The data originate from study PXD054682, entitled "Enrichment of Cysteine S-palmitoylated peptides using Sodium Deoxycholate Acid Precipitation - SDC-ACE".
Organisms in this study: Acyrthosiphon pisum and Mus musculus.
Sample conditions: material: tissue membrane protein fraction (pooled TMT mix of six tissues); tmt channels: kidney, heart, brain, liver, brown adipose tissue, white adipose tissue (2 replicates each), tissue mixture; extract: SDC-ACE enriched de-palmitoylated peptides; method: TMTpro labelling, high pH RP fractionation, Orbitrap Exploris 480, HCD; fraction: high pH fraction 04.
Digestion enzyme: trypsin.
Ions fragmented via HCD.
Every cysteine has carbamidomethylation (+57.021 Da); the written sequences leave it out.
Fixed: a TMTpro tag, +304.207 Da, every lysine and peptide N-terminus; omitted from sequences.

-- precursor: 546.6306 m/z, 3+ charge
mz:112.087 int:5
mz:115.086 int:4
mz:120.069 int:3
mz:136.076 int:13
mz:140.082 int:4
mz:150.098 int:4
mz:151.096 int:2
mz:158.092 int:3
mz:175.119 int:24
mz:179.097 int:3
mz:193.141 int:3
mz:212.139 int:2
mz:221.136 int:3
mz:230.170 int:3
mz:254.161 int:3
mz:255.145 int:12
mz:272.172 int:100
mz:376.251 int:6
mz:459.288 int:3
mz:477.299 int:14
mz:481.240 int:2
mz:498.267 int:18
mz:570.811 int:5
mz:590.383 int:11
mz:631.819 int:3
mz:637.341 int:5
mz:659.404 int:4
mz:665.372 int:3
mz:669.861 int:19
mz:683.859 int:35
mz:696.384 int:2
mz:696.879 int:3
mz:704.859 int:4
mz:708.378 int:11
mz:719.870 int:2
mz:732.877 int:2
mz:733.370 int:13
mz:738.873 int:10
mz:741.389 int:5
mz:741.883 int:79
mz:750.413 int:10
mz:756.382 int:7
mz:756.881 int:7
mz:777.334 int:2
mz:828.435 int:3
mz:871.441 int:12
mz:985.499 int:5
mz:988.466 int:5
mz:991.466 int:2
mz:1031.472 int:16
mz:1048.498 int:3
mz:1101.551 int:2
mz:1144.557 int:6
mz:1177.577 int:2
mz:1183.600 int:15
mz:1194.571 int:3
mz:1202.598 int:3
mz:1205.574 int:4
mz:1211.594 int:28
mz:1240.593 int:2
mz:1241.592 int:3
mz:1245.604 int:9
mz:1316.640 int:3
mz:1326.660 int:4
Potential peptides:
1. ATLCYARPEPR	confident
Calculated mass: 1636.8680 Da
Precursor mass error: +1.2 ppm
Share of listed intensity explained: 54%
Bond coverage: 7 of 10
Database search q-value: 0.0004
Protein: Sodium-dependent phosphate transport protein 2A (Slc34a1, Q60825)
Protein positions: 594-604
Measured neutral mass: 1636.870 Da
Peak labels:
y(1) 175.119
y(2) 272.172
y(4) 498.267
y(8) 1048.498
y(10) 2+ 631.819
b(1) 376.251
b(2) 477.299
b(3) 590.383
b(4) 750.413
b(7) 2+ 570.811
b(9) 2+ 683.859
y(1)-NH3 158.092
y(2)-H2O 254.161
y(2)-NH3 255.145
y(4)-NH3 481.240
y(5)-NH3 637.341
y(6)-NH3 708.378
y(7)-NH3 871.441
y(8)-NH3 1031.472
y(9)-NH3 1144.557
y(10)-NH3 1245.604
b(2)-H2O 459.288
imm(R-NH3) 112.087
imm(Y) 136.076